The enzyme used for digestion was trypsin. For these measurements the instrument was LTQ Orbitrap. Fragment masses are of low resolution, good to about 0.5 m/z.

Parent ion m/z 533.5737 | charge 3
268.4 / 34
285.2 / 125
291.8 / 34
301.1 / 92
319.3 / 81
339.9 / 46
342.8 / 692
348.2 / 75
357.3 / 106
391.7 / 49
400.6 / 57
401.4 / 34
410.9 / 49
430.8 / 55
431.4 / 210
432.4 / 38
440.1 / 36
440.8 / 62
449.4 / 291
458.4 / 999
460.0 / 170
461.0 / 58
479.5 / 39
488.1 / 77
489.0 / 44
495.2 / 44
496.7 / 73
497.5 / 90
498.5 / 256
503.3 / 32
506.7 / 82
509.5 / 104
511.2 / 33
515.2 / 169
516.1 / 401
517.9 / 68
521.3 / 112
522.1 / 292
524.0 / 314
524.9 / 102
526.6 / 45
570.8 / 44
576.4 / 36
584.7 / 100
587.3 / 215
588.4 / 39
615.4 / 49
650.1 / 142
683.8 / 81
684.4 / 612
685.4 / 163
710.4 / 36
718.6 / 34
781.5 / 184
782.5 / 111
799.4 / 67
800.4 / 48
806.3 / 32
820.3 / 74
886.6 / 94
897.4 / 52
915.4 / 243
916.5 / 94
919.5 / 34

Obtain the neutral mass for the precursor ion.
1597.699 Da = 3 × (m/z − 1.00728).

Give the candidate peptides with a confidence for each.
YHGHSMSDPGVSYR[Label:13C(6)], 0.99

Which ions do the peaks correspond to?
431.4 → y3
587.3 → y5
684.4 → y6
342.8 → y6²⁺
799.4 → y7
886.6 → y8
509.5 → y9²⁺
650.1 → y12²⁺
718.6 → y13²⁺
301.1 → b2
495.2 → b4
915.4 → b8
458.4 → b8²⁺
506.7 → b9²⁺
584.7 → b11²⁺
897.4 → b8-H2O
449.4 → b8-H2O²⁺
357.3 → b6²⁺ or b10³⁺
432.4 → y3 13C
588.4 → y5 13C
685.4 → y6 13C
916.5 → b8 13C

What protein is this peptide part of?
Pyruvate dehydrogenase E1 component subunit alpha, somatic form, mitochondrial (Pdha1, P35486), residues 289 to 302.

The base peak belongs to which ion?
Ion: b8²⁺. m/z: 458.4. Corresponds to the first 8 residues (YHGHSMSD), charge 2+.

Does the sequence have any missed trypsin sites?
No missed sites.

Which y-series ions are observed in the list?
y3, y5, y6, y7, y8, y9, y12 and y13.